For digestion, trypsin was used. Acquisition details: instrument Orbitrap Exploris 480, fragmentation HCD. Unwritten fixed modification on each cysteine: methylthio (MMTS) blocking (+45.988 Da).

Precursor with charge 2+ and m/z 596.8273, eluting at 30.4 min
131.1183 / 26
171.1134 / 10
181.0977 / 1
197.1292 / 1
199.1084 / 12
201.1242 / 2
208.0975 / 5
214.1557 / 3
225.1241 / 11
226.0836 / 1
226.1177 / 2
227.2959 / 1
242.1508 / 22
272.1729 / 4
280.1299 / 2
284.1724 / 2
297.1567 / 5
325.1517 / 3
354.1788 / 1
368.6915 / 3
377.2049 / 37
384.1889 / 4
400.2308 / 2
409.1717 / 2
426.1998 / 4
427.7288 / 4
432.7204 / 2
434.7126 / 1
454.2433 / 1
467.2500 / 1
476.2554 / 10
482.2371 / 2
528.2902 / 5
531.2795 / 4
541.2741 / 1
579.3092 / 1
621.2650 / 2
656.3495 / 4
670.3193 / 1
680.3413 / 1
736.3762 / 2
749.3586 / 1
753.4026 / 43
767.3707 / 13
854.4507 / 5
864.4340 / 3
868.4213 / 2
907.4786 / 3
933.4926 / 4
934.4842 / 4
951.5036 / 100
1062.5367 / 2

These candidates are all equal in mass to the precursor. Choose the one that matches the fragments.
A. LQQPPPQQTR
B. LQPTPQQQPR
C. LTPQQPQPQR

B = LQPTPQQQPR. Matching b and y ions: 3 for A, 11 for B and 4 for C.

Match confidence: 99%
Ions assigned: internal-PT-28 171.1134, internal-PT-18 181.0977, internal-PT 199.1084, a2 214.1557, b2-17 225.1241, internal-QP 226.1177, b2 242.1508, y2 272.1729, internal-PQQ 354.1788, y6-17^2+ 368.6915, y6^2+ 377.2049, y3 400.2308, y7^2+ 427.7288, y8-18^2+ 467.2500, y8^2+ 476.2554, internal-PQQQ 482.2371, y4 528.2902, y9-18^2+ 531.2795, y5 656.3495, internal-PTPQQQ 680.3413, y6-17 736.3762, y6 753.4026, y7 854.4507, y8-18 933.4926, y8-17 934.4842, y8 951.5036, y9-17 1062.5367